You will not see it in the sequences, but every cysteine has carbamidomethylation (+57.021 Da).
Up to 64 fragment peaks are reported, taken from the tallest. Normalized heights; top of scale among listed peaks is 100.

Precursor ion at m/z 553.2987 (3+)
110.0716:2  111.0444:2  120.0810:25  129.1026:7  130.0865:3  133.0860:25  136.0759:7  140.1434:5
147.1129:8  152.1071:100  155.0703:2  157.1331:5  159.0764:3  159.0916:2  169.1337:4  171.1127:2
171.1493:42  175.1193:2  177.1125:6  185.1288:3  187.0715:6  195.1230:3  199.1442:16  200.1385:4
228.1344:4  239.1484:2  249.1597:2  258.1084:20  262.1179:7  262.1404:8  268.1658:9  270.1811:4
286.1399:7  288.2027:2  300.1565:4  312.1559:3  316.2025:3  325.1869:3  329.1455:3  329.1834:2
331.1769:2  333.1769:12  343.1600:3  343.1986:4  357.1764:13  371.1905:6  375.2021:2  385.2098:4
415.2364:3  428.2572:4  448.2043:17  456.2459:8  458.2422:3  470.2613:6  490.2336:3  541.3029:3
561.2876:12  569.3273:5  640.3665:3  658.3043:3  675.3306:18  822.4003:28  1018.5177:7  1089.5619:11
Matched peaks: y1+ (147.1129), y2+ (262.1404), y3+ (333.1769), y4+ (448.2043), y5+ (561.2876), y6+ (675.3306), y7+ (822.4003), y8+ (1018.5177), y9+ (1089.5619), b2+ (199.1442), b3+ (270.1811), b4+ (385.2098), b5+ (456.2459), b6+ (569.3273), b7+ (640.3665), y1-H2O+ (129.1026), y1-NH3+ (130.0865), y6-NH3+ (658.3043), a2+ (171.1493), int AI-CO (157.1331), int AD-CO (159.0764), int VA (171.1127), int AI (185.1288), int AD (187.0715), int NI-CO (200.1385), int NI (228.1344), int ADA (258.1084), int FN (262.1179), int AK(cr) (268.1658), int VAD (286.1399), int DAI (300.1565), int NID (343.1600), int VADA (357.1764), int ADAI (371.1905), int FNI (375.2021), int AK(cr)F (415.2364), int K(cr)FN (458.2422), int FNID (490.2336), immonium F (120.0810)
Possible sequences:
  VVADAIAK(cr)FNIDADK (confidence 99%)
Calculated monoisotopic mass: 1656.8723 Da
Precursor error: +1.2 ppm
Intensity explained: 63%
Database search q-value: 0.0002
Protein's organism: Escherichia coli

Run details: Material from Escherichia coli was analysed. Whole-cell protein digested with trypsin; crotonyl-lysine peptides enriched with anti-crotonyl resin; nanoLC on a 15 cm C18 column with a 40 min gradient; NSI Q Exactive Plus MS/MS. Proteolysis: trypsin. Fragmentation | HCD.